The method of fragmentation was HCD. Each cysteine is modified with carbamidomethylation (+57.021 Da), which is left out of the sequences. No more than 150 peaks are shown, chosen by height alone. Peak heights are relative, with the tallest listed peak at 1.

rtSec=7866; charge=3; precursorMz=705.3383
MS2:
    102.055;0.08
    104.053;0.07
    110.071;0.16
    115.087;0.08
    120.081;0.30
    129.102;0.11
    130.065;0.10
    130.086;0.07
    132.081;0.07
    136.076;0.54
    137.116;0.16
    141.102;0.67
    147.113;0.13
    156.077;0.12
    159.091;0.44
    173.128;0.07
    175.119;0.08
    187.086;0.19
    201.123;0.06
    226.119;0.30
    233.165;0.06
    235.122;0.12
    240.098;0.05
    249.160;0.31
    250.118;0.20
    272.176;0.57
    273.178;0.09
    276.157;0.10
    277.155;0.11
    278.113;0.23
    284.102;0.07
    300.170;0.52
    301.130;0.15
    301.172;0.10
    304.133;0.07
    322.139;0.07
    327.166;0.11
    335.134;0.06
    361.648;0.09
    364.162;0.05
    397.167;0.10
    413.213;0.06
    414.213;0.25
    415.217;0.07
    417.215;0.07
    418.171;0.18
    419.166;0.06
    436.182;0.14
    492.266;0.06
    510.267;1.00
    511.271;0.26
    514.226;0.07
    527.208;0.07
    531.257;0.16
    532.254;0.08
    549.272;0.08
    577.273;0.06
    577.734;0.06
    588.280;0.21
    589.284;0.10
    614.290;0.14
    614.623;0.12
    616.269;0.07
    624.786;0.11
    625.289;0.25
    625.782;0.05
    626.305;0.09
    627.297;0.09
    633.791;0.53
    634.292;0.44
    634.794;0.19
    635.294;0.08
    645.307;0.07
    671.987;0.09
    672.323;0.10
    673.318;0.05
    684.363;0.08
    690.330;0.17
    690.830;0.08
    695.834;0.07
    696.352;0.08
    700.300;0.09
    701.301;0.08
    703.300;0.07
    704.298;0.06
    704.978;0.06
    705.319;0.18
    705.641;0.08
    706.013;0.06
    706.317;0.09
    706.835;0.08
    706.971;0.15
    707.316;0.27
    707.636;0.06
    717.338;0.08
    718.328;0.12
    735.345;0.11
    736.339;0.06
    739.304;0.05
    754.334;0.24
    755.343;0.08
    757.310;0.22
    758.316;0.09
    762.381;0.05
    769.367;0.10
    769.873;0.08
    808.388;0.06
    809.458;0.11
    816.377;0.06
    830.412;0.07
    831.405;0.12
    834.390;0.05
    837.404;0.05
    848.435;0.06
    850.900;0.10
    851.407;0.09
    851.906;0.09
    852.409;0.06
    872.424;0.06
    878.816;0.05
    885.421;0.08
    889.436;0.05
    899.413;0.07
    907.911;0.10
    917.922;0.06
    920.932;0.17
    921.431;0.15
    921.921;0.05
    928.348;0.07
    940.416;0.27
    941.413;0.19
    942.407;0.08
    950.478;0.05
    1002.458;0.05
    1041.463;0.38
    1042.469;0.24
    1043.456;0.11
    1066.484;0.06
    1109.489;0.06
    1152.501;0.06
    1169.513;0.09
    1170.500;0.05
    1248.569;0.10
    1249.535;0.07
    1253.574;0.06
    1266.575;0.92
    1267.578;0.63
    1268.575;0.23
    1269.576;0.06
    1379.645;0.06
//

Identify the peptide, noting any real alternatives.
IWNYGTLPQTWEDPHEK (confidence 0.99)

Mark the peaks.
102.055: imm. E, 110.071: imm. H, 129.102: y1-H2O, 130.086: y1-NH3, 136.076: imm. Y, 147.113: y1, 159.091: imm. W, 226.119: internal PQ, 250.118: internal NY-CO, 272.176: a2, 273.178: a2 iso1, 276.157: y2, 278.113: internal NY, 300.170: b2, 301.130: internal WN, 301.172: b2 iso1, 322.139: internal YGT, 327.166: internal PQT, 335.134: internal NYG, 364.162: internal PHE, 413.213: y3, 414.213: b3, 415.217: b3 iso1, 436.182: internal NYGT, 510.267: y4, 511.271: y4 iso1, 577.273: b4, 624.786: y10-H2O^2+, 625.289: y5, 633.791: y10^2+, 634.292: y10^2+ iso1, 634.794: y10^2+ iso2, 635.294: y10^2+ iso3, 690.330: y11^2+, 690.830: y11^2+ iso1, 717.338: b6-H2O, 735.345: b6, 754.334: y6, 755.343: y6 iso1, 757.310: internal PQTWED, 758.316: internal PQTWED iso1, 769.367: y13^2+, 769.873: y13^2+ iso1, 830.412: b7-H2O, 831.405: b7-NH3, 848.435: b7, 850.900: y14^2+, 851.407: y14^2+ iso1, 851.906: y14^2+ iso2, 852.409: y14^2+ iso3, 899.413: y15-NH3^2+, 907.911: y15^2+, 940.416: y7, 941.413: y7 iso1, 1041.463: y8, 1042.469: y8 iso1, 1152.501: y9-NH3, 1169.513: y9, 1248.569: y10-H2O, 1249.535: y10-NH3, 1266.575: y10, 1267.578: y10 iso1, 1268.575: y10 iso2, 1269.576: y10 iso3, 1379.645: y11

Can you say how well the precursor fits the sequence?
With a calculated m/z of 705.3374, the error comes to +1.2 ppm.

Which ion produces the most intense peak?
The identity of the m/z 510.267 peak is y4: the last 4 residues (PHEK), charge 1+.

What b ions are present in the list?
b2, b3, b4, b6 and b7.